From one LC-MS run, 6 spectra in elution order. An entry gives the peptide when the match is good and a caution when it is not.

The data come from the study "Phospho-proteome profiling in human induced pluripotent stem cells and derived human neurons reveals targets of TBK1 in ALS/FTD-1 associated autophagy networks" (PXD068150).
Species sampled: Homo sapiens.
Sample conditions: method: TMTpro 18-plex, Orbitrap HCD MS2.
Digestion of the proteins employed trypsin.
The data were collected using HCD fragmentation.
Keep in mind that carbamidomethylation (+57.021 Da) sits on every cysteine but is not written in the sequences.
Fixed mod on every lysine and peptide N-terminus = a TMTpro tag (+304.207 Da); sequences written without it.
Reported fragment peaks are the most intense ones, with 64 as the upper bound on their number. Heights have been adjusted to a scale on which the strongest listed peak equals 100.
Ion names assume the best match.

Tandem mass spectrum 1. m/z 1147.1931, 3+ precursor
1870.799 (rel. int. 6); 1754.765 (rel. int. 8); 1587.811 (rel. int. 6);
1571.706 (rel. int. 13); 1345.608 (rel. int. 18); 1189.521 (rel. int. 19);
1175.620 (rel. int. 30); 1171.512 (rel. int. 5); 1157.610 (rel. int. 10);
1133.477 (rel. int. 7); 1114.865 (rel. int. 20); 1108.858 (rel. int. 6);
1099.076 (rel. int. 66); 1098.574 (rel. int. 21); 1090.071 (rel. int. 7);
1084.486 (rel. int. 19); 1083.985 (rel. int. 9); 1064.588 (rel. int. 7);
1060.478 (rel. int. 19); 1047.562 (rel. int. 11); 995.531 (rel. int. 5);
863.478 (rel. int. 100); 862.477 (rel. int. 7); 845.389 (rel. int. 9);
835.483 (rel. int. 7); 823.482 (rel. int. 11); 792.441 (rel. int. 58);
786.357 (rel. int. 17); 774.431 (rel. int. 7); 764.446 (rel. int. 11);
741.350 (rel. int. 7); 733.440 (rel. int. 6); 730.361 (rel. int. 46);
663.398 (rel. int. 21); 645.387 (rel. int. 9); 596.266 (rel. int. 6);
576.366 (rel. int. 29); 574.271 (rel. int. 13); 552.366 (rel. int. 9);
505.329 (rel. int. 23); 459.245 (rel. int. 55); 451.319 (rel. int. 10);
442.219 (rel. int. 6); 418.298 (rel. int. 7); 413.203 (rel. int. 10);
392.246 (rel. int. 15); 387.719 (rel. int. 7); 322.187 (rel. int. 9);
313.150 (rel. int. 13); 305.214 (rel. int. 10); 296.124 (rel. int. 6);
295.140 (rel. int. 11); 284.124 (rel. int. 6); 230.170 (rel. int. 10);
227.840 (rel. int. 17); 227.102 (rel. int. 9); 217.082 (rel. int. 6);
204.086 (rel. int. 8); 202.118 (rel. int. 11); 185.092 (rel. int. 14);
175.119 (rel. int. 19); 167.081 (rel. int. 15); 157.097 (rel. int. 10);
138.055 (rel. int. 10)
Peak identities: y1 +R 175.119, y2 +F 322.187, y3 +H 459.245, y4 +D 574.271, y6 +GV 730.361, y7 +D 845.389, y9 +SQ 1060.478, y10 +E 1189.521, y12 +GV 1345.608, y14 +PE 1571.706, y14^2+ 786.357, b1 +S 392.246, b2 +L 505.329, b3 +A 576.366, b4 +S 663.398, b5 +E 792.441, b6 +A 863.478, b8 +PS 1047.562, b9 +Q 1175.620, y3-NH3 442.219, y10-H2O 1171.512, y17-H2O 1754.765, y21-H3PO4^2+ 1083.985, b4-H2O 645.387, b5-H2O 774.431, b9-H2O 1157.610, a5 764.446, a6 835.483, int GV 157.097, int PS-H2O 167.081, int PS 185.092, int SE 217.082, int PE 227.102, int PEG 284.124, int PSQ-H2O 295.140, int PSQ 313.150, cleaved tag 305.214, y21-H3PO4^2+ 13C 1084.486
What it could be: {"SLASEAPSQPS(ph)LN(deam)GGSPEGVESQDGVDHFR": "favoured, 65%", "SLASEAPSQPSLNGGS(ph)PEGVESQDGVDHFR selected as M+1": "outside chance, 25%"}
Source protein: DNA-binding protein SMUBP-2 (IGHMBP2, P38935); Measured neutral mass: 3438.557 Da

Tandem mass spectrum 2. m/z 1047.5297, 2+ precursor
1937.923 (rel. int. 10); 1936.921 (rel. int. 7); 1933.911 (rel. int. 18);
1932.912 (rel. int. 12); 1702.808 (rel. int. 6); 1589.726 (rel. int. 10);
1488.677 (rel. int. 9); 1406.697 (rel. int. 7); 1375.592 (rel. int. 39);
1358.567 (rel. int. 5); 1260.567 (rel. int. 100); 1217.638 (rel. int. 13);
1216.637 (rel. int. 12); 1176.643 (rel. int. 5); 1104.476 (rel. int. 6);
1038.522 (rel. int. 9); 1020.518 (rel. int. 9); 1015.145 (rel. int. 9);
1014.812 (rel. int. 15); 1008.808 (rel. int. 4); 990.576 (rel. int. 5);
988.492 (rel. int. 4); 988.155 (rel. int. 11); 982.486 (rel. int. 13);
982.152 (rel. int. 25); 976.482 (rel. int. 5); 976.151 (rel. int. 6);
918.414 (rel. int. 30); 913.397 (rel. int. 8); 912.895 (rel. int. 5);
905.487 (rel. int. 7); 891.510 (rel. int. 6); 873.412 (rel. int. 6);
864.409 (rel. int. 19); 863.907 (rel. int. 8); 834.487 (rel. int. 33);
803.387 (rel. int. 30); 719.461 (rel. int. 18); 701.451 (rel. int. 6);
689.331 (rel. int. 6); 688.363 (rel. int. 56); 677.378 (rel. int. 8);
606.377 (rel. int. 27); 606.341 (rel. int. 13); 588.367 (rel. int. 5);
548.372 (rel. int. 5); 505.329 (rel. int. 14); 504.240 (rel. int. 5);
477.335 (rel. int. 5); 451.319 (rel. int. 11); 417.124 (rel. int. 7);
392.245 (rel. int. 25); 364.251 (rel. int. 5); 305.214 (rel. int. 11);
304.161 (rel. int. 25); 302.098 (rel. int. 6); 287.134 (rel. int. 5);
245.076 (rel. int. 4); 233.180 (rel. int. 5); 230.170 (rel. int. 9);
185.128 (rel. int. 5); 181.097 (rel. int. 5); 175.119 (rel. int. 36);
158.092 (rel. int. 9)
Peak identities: y1 +R 175.119, y2 +E 304.161, y4 +AE 504.240, y6 +AL 688.363, y7 +D 803.387, y8 +D 918.414, y10 +AD 1104.476, y12 +GV 1260.567, y13 +N(deam) 1375.592, y14 +I 1488.677, y15 +T 1589.726, y16 +L 1702.808, b1 +S 392.245, b2 +L 505.329, b3 +T 606.377, b4 +I 719.461, b5 +N(deam) 834.487, b6 +G 891.510, b7 +V 990.576, b9 +AD 1176.643, b11 +DD 1406.697, y1-NH3 158.092, y2-NH3 287.134, y13-NH3 1358.567, b3-H2O 588.367, b4-H2O 701.451, a1 364.251, a2 477.335, precursor-H2O^2+ 1038.522, int AL 185.128, int ADD 302.098, int ADDD 417.124, cleaved tag 305.214
What it could be: {"SLTIN(deam)GVADDDALAEER": "secure, 99%"}
Monoisotopic mass: 2093.0449 Da; Error: -0.0 ppm; Source protein: DnaJ homolog subfamily B member 6 (DNAJB6, O75190); Measured neutral mass: 2093.045 Da

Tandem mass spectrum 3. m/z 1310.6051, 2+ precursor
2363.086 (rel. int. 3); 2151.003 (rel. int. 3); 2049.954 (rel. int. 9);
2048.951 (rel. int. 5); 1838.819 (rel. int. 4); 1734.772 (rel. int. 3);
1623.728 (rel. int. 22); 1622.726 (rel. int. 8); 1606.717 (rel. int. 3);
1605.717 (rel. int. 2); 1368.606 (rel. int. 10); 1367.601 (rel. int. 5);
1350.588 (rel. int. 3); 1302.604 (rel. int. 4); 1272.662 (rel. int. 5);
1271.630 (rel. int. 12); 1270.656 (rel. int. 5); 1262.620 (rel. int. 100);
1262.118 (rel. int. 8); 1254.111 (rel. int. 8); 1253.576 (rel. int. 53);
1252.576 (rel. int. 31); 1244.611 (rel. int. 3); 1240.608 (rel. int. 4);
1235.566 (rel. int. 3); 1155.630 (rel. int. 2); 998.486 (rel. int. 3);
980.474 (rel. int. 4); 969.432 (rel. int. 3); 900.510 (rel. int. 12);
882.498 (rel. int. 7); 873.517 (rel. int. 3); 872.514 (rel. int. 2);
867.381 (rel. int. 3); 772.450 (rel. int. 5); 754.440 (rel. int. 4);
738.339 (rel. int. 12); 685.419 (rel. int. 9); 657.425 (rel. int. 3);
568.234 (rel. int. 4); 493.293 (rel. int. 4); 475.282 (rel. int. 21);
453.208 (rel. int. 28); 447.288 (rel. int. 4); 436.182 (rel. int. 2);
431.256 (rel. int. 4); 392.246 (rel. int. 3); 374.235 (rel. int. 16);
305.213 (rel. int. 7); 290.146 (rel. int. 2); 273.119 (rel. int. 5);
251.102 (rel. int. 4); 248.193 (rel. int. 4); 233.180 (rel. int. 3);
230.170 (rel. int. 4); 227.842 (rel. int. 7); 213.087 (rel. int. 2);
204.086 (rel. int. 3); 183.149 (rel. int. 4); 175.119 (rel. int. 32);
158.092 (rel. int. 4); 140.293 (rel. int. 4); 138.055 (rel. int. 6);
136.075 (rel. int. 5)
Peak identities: y1 +R 175.119, y2 +D 290.146, y3 +Y 453.208, y4 +D 568.234, y6 +GL 738.339, y7 +E 867.381, y11 1252.576, y12 +N(deam) 1367.601, y15 +PSA 1622.726, b1 +S 392.246, b2 +T 493.293, b6 998.486, y1-NH3 158.092, y2-NH3 273.119, y3-NH3 436.182, y12-NH3 1350.588, b2-H2O 475.282, b4-H2O 685.419, b5-H3PO4 772.450, b6-H3PO4 900.510, b6-H2O 980.474, b9-H3PO4 1155.630, b10-H3PO4 1270.656, immonium Y 136.075, cleaved tag 305.213
What it could be: {"STPLS(ph)QPSAN(deam)GVQTEGLDYDR": "probable, 90%"}
Monoisotopic mass: 2619.2026 Da; Error: -2.7 ppm; Source protein: Protein enabled homolog (ENAH, Q8N8S7); Measured neutral mass: 2619.196 Da

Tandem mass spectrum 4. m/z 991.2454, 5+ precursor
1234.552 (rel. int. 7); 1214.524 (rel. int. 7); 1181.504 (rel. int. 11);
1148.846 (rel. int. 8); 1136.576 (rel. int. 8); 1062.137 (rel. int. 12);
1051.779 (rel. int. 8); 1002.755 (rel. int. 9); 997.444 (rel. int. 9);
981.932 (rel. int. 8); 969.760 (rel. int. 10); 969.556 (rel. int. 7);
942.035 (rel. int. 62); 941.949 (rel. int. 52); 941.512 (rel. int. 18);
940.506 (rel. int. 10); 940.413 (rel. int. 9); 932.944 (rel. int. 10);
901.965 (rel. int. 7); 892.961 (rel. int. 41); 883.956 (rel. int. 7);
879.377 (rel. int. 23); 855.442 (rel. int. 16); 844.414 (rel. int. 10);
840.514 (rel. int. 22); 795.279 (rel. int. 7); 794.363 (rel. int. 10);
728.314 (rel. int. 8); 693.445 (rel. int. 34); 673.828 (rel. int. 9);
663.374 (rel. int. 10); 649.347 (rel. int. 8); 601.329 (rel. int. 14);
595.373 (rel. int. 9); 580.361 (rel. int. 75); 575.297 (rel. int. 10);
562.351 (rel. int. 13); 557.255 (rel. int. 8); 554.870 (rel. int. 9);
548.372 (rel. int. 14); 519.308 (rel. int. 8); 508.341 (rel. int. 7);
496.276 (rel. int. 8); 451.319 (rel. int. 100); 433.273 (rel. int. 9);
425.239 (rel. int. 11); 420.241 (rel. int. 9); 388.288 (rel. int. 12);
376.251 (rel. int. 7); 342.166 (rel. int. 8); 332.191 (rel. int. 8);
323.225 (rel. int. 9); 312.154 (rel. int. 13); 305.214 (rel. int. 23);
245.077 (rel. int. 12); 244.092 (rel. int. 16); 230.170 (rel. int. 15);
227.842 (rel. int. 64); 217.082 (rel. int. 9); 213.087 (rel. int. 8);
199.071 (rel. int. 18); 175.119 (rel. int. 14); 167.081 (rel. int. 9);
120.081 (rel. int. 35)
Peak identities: y1 +K 451.319, y2 +E 580.361, y3 +L 693.445, y4 +F 840.514, y5 +E 969.556, b3 +RSD 663.374, b3^2+ 332.191, y2-H2O 562.351, b9-H3PO4^2+ 673.828, immonium F 120.081, cleaved tag 305.214
What it could be: {"RSDVQEES(ph)EGS(ph)DTDDNKDSAAFEDNEVQDEFLEK selected as M+2": "outside chance, 20%", "RSDVQEES(ph)EGSDTDDNKDS(ph)AAFEDNEVQDEFLEK selected as M+2": "outside chance, 15%", "RSDVQEES(ph)EGSDT(ph)DDNKDSAAFEDNEVQDEFLEK selected as M+2": "outside chance, 10%"}
Too few site-determining ions to place the modification firmly.
Measured neutral mass: 4951.191 Da (M+2 peak)

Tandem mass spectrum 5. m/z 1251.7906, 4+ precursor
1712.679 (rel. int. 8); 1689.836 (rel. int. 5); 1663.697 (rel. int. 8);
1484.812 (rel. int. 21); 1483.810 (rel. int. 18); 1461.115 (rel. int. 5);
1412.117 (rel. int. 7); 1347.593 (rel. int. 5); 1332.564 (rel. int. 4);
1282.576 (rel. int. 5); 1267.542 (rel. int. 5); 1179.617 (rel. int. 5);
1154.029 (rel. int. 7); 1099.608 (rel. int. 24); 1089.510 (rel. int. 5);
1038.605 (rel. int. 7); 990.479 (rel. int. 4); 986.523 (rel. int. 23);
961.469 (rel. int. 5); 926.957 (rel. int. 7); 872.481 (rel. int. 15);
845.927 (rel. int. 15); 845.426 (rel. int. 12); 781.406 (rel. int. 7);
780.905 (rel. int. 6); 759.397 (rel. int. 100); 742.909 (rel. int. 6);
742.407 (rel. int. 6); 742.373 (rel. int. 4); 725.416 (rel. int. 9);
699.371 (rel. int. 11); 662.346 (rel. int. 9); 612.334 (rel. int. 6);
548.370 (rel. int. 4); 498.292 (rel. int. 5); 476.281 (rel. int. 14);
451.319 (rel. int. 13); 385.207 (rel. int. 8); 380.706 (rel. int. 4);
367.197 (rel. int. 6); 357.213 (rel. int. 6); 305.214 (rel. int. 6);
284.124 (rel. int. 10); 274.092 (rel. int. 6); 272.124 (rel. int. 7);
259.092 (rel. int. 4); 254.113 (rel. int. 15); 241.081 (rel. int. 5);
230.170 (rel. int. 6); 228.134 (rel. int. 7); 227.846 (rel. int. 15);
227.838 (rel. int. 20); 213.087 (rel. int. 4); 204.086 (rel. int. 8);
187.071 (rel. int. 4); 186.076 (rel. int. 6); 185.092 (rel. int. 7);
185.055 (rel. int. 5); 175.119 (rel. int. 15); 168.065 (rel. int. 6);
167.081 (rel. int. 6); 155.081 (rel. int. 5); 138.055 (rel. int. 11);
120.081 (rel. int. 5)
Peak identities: y1 +R 175.119, y4 +STL 476.281, y6 +GE 662.346, y7 +P 759.397, y8 +L 872.481, y9 +N 986.523, y10 +L 1099.608, y14 1483.810, y14^2+ 742.407, b4 1038.605, b7^2+ +ETE 699.371, b8^2+ +Y 780.905, b9 +E 1689.836, b9^2+ 845.426, b10^2+ +Y 926.957, y7-NH3 742.373, b11-H3PO4^2+ 961.469, b16-NH3^2+ 1267.542, int PG 155.081, int PS-H2O 167.081, int PS 185.092, int GE 187.071, int LN 228.134, int EE-H2O 241.081, int PSS-H2O 254.113, int EE 259.092, int PSS 272.124, int GEP 284.124, int PSSI 385.207, int PSSIL 498.292, int PSSILN 612.334, cleaved tag 305.214, y14^2+ 13C 742.909, b8^2+ 13C 781.406, b9^2+ 13C 845.927, y14 13C 1484.812
What it could be: {"GEKDETEYEYS(ph)GSEEEEEEN(deam)DS(ph)GEPSSILNLPGESTLR": "outside chance, 30%", "GEKDETEYEYS(ph)GSEEEEEENDS(ph)GEPSSILNLPGESTLR selected as M+1": "outside chance, 25%", "GEKDETEYEYS(ph)GS(ph)EEEEEENDSGEPSSILNLPGESTLR selected as M+1": "outside chance, 25%", "GEKDETEYEYSGS(ph)EEEEEENDS(ph)GEPSSILNLPGESTLR selected as M+1": "outside chance, 5%"}
Source protein: TRAF2 and NCK-interacting protein kinase (TNIK, Q9UKE5); Measured neutral mass: 5003.133 Da

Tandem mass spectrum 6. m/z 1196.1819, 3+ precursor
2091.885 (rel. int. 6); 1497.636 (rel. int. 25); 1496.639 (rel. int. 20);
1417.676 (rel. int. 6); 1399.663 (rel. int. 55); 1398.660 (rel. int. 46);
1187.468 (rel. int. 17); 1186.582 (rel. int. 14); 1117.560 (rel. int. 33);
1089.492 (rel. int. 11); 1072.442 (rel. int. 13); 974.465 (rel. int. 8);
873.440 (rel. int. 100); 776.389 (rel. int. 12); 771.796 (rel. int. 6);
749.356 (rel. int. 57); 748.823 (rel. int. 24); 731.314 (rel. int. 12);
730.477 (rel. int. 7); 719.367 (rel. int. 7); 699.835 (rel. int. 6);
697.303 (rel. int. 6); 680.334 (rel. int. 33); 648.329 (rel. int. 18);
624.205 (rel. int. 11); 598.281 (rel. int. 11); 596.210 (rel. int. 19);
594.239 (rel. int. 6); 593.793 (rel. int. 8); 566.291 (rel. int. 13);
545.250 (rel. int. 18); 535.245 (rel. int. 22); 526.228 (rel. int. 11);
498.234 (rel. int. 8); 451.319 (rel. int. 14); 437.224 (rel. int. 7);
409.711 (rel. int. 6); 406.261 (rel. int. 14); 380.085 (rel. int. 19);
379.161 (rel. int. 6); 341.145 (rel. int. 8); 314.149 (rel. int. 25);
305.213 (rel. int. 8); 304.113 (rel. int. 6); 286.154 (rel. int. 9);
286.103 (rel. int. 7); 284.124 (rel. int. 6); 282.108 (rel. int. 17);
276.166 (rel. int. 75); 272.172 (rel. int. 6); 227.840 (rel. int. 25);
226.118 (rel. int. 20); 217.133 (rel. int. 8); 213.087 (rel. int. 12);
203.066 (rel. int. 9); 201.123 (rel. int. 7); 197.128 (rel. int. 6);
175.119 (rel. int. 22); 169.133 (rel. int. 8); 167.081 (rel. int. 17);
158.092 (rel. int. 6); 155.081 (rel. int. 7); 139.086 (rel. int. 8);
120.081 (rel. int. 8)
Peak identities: y1 +R 175.119, y2 +T 276.166, y5 +GSD 535.245, y6 +L 648.329, y7 +A 719.367, y8 +G 776.389, y9 +P 873.440, y9^2+ 437.224, y11 +PF 1117.560, y14 +PDS(ph) 1496.639, y14^2+ 748.823, b1 +T 406.261, b2 +C 566.291, b3 +N 680.334, b6 +S(ph)PQ 1072.442, y1-NH3 158.092, y12-H3PO4 1186.582, y12-H3PO4^2+ 593.793, y14-H3PO4 1398.660, y14-H3PO4^2+ 699.835, b4-H3PO4 749.356, b6-H3PO4 974.465, int PG 155.081, int VP-CO 169.133, int VP 197.128, int DS 203.066, int PD 213.087, int PQ 226.118, int STD-H2O 286.103, int STD 304.113, int PDS(ph) 380.085, int PDS(ph)PF 624.205, immonium F 120.081, cleaved tag 305.213, y14-H3PO4 13C 1399.663, y14 13C 1497.636
What it could be: {"TCNS(ph)PQNSTDSVSDIVPDS(ph)PFPGALGSDTR selected as M+1": "secure, 99%"}
Monoisotopic mass: 3584.5340 Da; Source protein: Ubiquitin carboxyl-terminal hydrolase 10 (USP10, Q14694); Measured neutral mass: 3585.524 Da (M+1 peak)